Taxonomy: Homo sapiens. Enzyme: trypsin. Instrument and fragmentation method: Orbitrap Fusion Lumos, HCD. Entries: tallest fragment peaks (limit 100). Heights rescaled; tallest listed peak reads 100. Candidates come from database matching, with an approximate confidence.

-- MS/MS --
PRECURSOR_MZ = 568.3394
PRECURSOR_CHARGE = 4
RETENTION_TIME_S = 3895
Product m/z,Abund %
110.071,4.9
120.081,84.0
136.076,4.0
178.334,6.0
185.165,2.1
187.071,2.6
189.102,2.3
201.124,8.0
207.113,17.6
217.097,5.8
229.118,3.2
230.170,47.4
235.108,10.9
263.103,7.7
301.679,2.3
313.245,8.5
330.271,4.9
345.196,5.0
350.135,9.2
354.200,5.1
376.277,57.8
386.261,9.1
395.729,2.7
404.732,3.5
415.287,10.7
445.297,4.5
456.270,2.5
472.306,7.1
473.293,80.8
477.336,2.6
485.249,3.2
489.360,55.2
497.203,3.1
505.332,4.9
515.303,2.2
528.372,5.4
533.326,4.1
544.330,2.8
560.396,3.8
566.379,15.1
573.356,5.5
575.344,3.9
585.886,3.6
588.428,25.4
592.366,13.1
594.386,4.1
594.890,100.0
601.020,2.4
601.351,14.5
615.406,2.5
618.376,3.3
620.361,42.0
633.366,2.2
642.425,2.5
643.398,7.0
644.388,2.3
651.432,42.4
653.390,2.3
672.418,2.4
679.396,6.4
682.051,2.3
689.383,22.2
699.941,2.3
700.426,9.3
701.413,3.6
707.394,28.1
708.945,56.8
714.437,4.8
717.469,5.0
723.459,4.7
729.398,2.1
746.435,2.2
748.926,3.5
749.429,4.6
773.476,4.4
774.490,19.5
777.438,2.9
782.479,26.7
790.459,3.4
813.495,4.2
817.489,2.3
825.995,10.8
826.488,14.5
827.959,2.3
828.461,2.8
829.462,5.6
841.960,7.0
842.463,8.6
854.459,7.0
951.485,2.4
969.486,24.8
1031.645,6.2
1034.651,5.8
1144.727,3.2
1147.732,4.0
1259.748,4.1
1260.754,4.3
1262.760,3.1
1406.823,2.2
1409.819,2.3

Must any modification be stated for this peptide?
Yes, list a TMT 6/10/11-plex tag on K2, a TMT 6/10/11-plex tag on K9 and a TMT 6/10/11-plex tag on K14.

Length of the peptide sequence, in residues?
A total of 14 residues.

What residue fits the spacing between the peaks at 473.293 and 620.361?
The peaks are 147.068 apart, matching phenylalanine (F) with residue mass 147.068.

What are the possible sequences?
DK(tmt)FSFDLGK(tmt)GEVIK(tmt)
ID confidence: very high, 99%

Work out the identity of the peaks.
* 376.28 = y1
* 489.36 = y2
* 588.43 = y3
* 717.47 = y4
* 774.49 = y5
* 566.38 = y6++
* 594.89 = y7++
* 651.43 = y8++
* 708.95 = y9++
* 782.48 = y10++
* 826.00 = y11++
* 473.29 = b2
* 620.36 = b3
* 707.39 = b4
* 354.20 = b4++
* 854.46 = b5
* 969.49 = b6
* 485.25 = b6++
* 748.93 = b9++
* 777.44 = b10++
* 841.96 = b11++
* 585.89 = y7-H2O++
* 642.43 = y8-H2O++
* 699.94 = y9-H2O++
* 700.43 = y9-NH3++
* 773.48 = y10-H2O++
* 817.49 = y11-NH3++
* 456.27 = b2-NH3
* 301.68 = b3-H2O++
* 689.38 = b4-H2O
* 345.20 = b4-H2O++
* 951.49 = b6-H2O
* 445.30 = a2
* 592.37 = a3
* 679.40 = a4
* 187.07 = internal GE
* 201.12 = internal DL-CO
* 207.11 = internal FS-CO
* 217.10 = internal FS-H2O
* 229.12 = internal DL
* 235.11 = internal FS
* 263.10 = internal FD
* 350.14 = internal SFD
* 415.29 = internal GK(tmt)
* 472.31 = internal GK(tmt)G
* 477.34 = internal K(tmt)F-CO
* 497.20 = internal FSFD
* 505.33 = internal K(tmt)F
* 528.37 = internal LGK(tmt)
* 544.33 = internal K(tmt)GE
* 601.35 = internal GK(tmt)GE
* 643.40 = internal DLGK(tmt)
* 120.08 = imm F
* 230.17 = cleaved tag
* 749.43 = b9++ M+1
* 842.46 = b11++ M+1

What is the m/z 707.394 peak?
m/z 707.394 is b4: the first 4 residues (DKFS), charge 1+.